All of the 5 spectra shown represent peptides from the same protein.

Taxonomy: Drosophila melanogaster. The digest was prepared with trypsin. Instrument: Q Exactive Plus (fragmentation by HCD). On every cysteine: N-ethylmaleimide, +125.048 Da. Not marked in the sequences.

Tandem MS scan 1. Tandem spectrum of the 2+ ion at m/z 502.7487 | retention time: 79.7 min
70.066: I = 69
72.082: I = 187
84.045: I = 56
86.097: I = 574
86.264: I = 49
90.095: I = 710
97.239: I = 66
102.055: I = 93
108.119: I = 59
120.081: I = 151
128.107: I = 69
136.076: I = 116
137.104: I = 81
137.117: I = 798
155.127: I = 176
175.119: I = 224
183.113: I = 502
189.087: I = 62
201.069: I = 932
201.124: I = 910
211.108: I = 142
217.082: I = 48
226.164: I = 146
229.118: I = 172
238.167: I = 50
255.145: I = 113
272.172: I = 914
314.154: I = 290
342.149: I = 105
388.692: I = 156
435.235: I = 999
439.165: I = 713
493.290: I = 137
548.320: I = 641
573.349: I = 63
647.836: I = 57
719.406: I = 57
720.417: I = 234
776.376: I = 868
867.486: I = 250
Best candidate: EVCLYPR, 99%
Matched peaks:
435.235,y3
272.172,y2
201.124,a2
776.376,y5
439.165,b3-H2O
548.320,y4
86.097,immonium L/I
314.154,int CL-CO
175.119,y1
72.082,immonium V
229.118,b2
388.692,y5 2+
211.108,b2-H2O
136.076,immonium Y
255.145,y2-NH3
342.149,int CL
102.055,a1
70.066,immonium P
84.045,immonium E-H2O

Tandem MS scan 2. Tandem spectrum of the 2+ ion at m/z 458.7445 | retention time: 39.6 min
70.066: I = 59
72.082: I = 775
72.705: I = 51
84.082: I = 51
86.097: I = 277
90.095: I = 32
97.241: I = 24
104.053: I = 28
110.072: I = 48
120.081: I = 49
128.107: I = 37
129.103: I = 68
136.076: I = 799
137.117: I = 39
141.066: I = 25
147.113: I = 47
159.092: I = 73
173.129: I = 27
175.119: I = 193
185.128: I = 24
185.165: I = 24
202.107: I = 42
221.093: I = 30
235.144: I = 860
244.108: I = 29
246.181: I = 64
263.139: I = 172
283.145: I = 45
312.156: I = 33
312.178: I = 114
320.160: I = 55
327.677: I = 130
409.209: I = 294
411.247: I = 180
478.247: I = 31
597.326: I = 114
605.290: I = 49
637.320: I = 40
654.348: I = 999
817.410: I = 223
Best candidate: VYGWVHR, 99%
Matched peaks:
654.348,y5
235.144,a2
136.076,immonium Y
72.082,immonium V
409.209,y6 2+
817.410,y6
175.119,y1
411.247,y3
263.139,b2
327.677,y5 2+
312.178,y2
597.326,y4
159.092,immonium W
320.160,b3
110.072,immonium H
637.320,y5-NH3
221.093,int YG
244.108,int GW

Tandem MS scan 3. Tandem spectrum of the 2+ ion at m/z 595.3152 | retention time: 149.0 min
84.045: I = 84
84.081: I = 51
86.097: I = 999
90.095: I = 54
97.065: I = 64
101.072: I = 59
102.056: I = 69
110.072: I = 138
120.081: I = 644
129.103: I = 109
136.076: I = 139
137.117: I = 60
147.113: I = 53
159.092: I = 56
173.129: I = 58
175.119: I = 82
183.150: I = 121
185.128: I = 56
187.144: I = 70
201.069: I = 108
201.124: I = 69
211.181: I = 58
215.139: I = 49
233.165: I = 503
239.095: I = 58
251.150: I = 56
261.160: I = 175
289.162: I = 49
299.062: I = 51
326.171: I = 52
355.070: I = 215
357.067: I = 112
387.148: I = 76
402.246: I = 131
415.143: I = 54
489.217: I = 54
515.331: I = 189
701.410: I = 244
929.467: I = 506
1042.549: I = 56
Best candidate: FLCWLLNR, 99%
Matched peaks:
86.097,immonium L/I
120.081,immonium F
929.467,y6
233.165,a2
701.410,y5
515.331,y4
261.160,b2
402.246,y3
175.119,y1
387.148,int CW-CO
159.092,immonium W
1042.549,y7
415.143,int CW
489.217,b3
289.162,y2

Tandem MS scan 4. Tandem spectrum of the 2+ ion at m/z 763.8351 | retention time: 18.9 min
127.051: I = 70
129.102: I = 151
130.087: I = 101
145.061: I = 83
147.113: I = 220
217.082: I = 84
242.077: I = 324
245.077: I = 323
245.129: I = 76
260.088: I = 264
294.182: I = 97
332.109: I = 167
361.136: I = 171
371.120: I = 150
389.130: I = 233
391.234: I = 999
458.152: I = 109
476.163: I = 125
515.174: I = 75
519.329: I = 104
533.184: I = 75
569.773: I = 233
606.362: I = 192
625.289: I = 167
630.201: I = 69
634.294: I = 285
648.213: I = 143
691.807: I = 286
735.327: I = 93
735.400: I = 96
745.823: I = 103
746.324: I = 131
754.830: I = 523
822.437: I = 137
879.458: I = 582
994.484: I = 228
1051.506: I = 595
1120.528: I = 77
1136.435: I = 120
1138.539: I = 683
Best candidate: GSDESGDGSESKPFK, 99%
Matched peaks:
391.234,y3
1138.539,y11
1051.506,y10
879.458,y8
754.830,p-H2O 2+
242.077,b3-H2O
245.077,int DE
691.807,y13 2+
634.294,y12 2+
260.088,b3
569.773,y11 2+
389.130,b4
994.484,y9
147.113,y1
606.362,y5
361.136,a4
332.109,int SDE
625.289,y12-H2O 2+
129.102,y1-H2O
371.120,b4-H2O
648.213,b7
822.437,y7
476.163,b5
1136.435,b12
458.152,b5-H2O
519.329,y4
130.087,y1-NH3
294.182,y2
735.400,y6
735.327,y14 2+
217.082,int ES
145.061,b2
1120.528,y11-H2O
245.129,int PF
515.174,b6-H2O
533.184,b6
127.051,b2-H2O
630.201,b7-H2O

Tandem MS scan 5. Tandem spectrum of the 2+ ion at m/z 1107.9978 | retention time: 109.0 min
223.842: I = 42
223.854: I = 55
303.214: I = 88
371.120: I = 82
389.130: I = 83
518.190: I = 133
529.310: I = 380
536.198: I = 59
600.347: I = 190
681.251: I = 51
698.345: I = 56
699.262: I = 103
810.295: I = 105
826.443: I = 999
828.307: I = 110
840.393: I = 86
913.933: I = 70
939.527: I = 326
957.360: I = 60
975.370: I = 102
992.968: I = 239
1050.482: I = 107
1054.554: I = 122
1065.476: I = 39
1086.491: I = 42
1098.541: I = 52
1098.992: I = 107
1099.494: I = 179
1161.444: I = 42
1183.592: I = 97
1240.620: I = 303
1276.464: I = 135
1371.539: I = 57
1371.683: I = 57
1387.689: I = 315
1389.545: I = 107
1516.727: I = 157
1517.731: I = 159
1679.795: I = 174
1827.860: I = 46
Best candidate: DDGTFYEFGEDIPEAPERK, 99%
Matched peaks:
826.443,y7
529.310,y4
939.527,y8
1387.689,y12
1240.620,y11
992.968,y17 2+
600.347,y5
1099.494,p-H2O 2+ isotope
1679.795,y14
1517.731,y13 isotope
1516.727,y13
1276.464,b11
518.190,b5-H2O
1054.554,y9
828.307,b7
1098.992,p-H2O 2+
1389.545,b12
1050.482,y18 2+
810.295,b7-H2O
699.262,b6
975.370,b8
1183.592,y10
303.214,y2
840.393,y14 2+
389.130,b4
371.120,b4-H2O
913.933,y15 2+
957.360,b8-H2O
536.198,b5
1371.539,b12-H2O
681.251,b6-H2O
1161.444,b10

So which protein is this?
Asparagine--tRNA ligase, cytoplasmic (AsnRS, Q9V434).

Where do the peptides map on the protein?
GSDESGDGSESKPFK (21-35), VYGWVHR (140-146), DDGTFYEFGEDIPEAPERK (418-436), FLCWLLNR (533-540), EVCLYPR (545-551).

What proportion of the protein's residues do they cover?
Out of 558 residues, 56; that is 10%.